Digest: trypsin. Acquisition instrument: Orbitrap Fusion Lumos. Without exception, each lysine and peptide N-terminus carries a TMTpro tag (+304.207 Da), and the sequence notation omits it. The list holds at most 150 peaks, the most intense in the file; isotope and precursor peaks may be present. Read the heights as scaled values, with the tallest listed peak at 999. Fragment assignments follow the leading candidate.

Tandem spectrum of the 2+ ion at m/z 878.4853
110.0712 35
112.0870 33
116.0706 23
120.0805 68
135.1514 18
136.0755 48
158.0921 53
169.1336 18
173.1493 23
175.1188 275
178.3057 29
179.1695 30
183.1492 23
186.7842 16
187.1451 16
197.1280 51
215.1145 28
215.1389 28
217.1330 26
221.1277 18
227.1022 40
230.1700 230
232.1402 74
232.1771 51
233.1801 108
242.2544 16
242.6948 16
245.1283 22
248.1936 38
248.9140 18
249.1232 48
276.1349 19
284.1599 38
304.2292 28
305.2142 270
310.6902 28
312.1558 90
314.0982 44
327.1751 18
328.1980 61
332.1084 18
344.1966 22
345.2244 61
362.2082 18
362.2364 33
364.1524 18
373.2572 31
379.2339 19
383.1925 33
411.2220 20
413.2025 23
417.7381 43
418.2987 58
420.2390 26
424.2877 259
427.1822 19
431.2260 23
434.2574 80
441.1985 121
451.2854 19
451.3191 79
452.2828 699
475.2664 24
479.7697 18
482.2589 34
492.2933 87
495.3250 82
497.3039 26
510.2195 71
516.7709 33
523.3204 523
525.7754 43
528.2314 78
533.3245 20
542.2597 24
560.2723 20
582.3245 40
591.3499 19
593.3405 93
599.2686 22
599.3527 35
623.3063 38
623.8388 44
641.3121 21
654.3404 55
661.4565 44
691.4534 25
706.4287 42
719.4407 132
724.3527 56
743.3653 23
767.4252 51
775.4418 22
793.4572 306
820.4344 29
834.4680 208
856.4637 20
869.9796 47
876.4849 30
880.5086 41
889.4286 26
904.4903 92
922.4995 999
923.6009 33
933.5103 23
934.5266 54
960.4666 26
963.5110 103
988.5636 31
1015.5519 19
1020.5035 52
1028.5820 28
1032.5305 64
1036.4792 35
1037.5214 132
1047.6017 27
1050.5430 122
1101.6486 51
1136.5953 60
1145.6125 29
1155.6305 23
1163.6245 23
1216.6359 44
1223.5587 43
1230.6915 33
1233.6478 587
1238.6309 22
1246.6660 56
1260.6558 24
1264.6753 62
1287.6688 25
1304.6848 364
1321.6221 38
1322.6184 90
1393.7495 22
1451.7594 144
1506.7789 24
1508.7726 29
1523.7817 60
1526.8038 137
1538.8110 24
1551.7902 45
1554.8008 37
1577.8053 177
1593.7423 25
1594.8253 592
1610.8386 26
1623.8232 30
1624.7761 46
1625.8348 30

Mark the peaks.
175.1188: y1 +R; 232.1402: y2 +G; 345.2244: y3 +I; 492.2933: y4 +F; 593.3405: y5 +T; 706.4287: y6 +I; 793.4572: y7 +S; 922.4995: y8 +E; 1037.5214: y9 +D; 1136.5953: y10 +V; 1233.6478: y11 +P; 1304.6848: y12 +A; 452.2828: b1 +F; 523.3204: b2 +A; 719.4407: b4 +PV; 834.4680: b5 +D; 963.5110: b6 +E; 1050.5430: b7 +S; 1163.6245: b8 +I; 1264.6753: b9 +T; 158.0921: y1-NH3; 215.1145: y2-NH3; 328.1980: y3-NH3; 475.2664: y4-NH3; 775.4418: y7-H2O; 904.4903: y8-H2O; 1020.5035: y9-NH3; 1287.6688: y12-NH3; 1032.5305: b7-H2O; 1145.6125: b8-H2O; 1246.6660: b9-H2O; 424.2877: a1; 495.3250: a2; 169.1336: internal-PV-CO; 187.1451: internal-IT-CO; 197.1280: internal-PV; 215.1389: internal-IT; 221.1277: internal-TF-CO; 249.1232: internal-TF; 312.1558: internal-PVD; 314.0982: internal-DES-H2O; 332.1084: internal-DES; 344.1966: internal-ITF-H2O; 362.2082: internal-ITF; 383.1925: internal-APVD; 441.1985: internal-PVDE; 528.2314: internal-PVDES; 641.3121: internal-PVDESI; 112.0870: imm. R-NH3; 120.0805: imm. F; 305.2142: cleaved tag; 135.1514: reporter ion

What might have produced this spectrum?
FAPVDESITFIGR
Match probability: 0.99
Close rivals: n/a

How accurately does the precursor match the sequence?
Compared with the calculated m/z (878.4837), the error amounts to +1.9 ppm.

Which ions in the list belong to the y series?
y1, y2, y3, y4, y5, y6, y7, y8, y9, y10, y11 and y12.